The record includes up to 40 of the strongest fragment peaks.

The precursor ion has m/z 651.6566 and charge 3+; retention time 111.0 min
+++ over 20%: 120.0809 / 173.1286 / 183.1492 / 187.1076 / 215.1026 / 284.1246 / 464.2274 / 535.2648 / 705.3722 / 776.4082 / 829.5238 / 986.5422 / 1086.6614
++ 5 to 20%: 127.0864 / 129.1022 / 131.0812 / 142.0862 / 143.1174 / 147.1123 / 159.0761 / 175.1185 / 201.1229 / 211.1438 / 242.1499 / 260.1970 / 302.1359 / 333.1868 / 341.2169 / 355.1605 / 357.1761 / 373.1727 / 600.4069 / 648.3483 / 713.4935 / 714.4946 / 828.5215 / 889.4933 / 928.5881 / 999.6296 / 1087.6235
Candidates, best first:
- SIDTNMGFTPLAGLAMGTR [secure, 99%]
Chemical formula: C83H137N23O27S2
Mass error: -0.8 ppm
Bond coverage: 10 of 18
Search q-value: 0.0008
Measured neutral mass: 1951.948 Da
Marked peaks:
| m/z | ion |
|---|---|
| 175.1185 | y1 +R |
| 333.1868 | y3 +GT |
| 464.2274 | y4 +M |
| 535.2648 | y5 +A |
| 648.3483 | y6 +L |
| 705.3722 | y7 +G |
| 776.4082 | y8 +A |
| 889.4933 | y9 +L |
| 986.5422 | y10 +P |
| 201.1229 | b2 +SI |
| 173.1286 | a2 |
| 131.0812 | int(GT-CO) |
| 159.0761 | int(GT) |
| 183.1492 | int(PL-CO) |
| 211.1438 | int(PL) |
| 242.1499 | int(LAG) |
| 120.0809 | Imm-F |
Probable co-eluting peptide: DVSAVDLGAIVIK, charge 2, m/z 650.38; its peaks: y1 147.1123, b2 215.1026, y2 260.1970, b3 302.1359, b4 373.1727, y6 600.4069, y7 713.4935, y8 828.5215

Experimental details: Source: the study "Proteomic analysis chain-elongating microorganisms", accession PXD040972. Conditions of this sample: organism: Clostridium kluyveri-dominated enrichment culture; material: cell pellet; medium: mineral medium. The peptides come from proteins digested with trypsin. Setup: Q Exactive, HCD.